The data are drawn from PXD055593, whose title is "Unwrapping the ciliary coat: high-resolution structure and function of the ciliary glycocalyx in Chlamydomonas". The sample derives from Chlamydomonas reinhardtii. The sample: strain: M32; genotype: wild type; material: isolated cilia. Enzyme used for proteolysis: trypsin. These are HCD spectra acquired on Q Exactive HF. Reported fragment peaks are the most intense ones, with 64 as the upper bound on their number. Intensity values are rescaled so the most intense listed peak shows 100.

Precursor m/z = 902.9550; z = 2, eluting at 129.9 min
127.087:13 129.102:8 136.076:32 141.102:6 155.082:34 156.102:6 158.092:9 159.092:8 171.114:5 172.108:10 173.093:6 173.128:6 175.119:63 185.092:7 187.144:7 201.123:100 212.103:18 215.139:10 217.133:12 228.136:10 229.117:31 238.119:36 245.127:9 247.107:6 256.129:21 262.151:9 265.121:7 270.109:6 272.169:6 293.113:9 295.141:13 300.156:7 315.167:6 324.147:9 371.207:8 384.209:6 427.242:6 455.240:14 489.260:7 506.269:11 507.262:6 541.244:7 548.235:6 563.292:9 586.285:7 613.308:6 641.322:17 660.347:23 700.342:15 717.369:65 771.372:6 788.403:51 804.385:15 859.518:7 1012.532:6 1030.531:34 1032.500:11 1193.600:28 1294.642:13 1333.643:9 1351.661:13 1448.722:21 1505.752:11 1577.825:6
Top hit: DIAGPGTYELAGPGPFSR
Conf.: 99%
PTMs: none | Elemental formula: C81H121N21O26 | Theoretical neutral mass: 1803.8792 Da | Precursor mass error: +9.0 ppm | Taxon: Chlamydomonas reinhardtii | Observed mass: 1803.895 Da | Residues whose order the peaks leave open: D1-I2, E9-L10, P15-F16
Annotated peaks: 201.123 (a2), 717.369 (y7), 175.119 (y1), 788.403 (y8), 238.119 (int PGT-H2O), 155.082 (int GP), 1030.531 (y10), 136.076 (imm Y), 229.117 (b2), 1193.600 (y11), 660.347 (y6), 256.129 (int PGT), 1448.722 (y14), 212.103 (int GPG), 700.342 (y7-NH3), 127.087 (int GP-CO), 1294.642 (y12), 1351.661 (y13), 506.269 (y4), 1505.752 (y15), 158.092 (y1-NH3), 1333.643 (y13-H2O), 262.151 (y2), 563.292 (y5), 245.127 (y2-NH3), 293.113 (int YE), 300.156 (b3), 265.121 (int TY), 1012.532 (y10-H2O), 771.372 (y8-NH3), 247.107 (int TY-H2O), 507.262 (y10-NH3++), 548.235 (int PGTYE)